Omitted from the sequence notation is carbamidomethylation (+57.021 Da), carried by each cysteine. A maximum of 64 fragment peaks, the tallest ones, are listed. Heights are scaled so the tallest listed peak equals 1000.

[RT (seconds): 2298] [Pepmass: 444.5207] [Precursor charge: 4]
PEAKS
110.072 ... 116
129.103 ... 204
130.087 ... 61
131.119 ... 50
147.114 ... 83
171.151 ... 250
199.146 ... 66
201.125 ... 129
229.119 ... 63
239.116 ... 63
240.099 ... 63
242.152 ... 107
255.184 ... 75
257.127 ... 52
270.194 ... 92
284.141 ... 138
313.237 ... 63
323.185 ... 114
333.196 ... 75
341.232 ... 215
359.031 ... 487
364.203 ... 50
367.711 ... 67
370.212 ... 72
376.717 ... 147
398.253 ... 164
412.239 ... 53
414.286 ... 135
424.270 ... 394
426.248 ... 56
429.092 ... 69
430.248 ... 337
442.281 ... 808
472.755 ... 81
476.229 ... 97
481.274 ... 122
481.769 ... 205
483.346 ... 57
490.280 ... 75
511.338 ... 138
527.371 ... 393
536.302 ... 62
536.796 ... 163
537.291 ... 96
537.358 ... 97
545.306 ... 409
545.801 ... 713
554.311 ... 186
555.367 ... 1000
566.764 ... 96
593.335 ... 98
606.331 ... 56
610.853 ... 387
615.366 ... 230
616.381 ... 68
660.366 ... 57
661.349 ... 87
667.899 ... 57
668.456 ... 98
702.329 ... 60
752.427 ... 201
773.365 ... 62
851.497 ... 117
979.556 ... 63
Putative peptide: RIATLLQQVHGKPWK
Confidence: 99%
Modifications: none | Formula: C82H135N25O19 | Calculated mass: 1774.0366 Da | Neutral mass: 1774.054 Da
Ion assignments:
* 110.072 = Imm-H
* 129.103 = y1-H2O
* 130.087 = y1-NH3
* 147.114 = y1
* 242.152 = internal LQ
* 257.127 = internal QQ
* 270.194 = b2
* 284.141 = internal PW
* 313.237 = a3
* 323.185 = internal HGK
* 333.196 = y2
* 341.232 = b3
* 370.212 = internal LQQ
* 376.717 = y6++
* 412.239 = y3-H2O
* 414.286 = a4
* 424.270 = b4-H2O
* 426.248 = y7++
* 430.248 = y3
* 442.281 = b4
* 481.769 = y8-NH3++
* 490.280 = y8++
* 527.371 = a5
* 537.358 = b5-H2O
* 545.801 = y9-NH3++
* 554.311 = y9++
* 555.367 = b5
* 610.853 = y10++
* 615.366 = y5
* 668.456 = b6
* 752.427 = y6
* 851.497 = y7
* 979.556 = y8

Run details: This one is from Homo sapiens. Note that fragmentation was by HCD.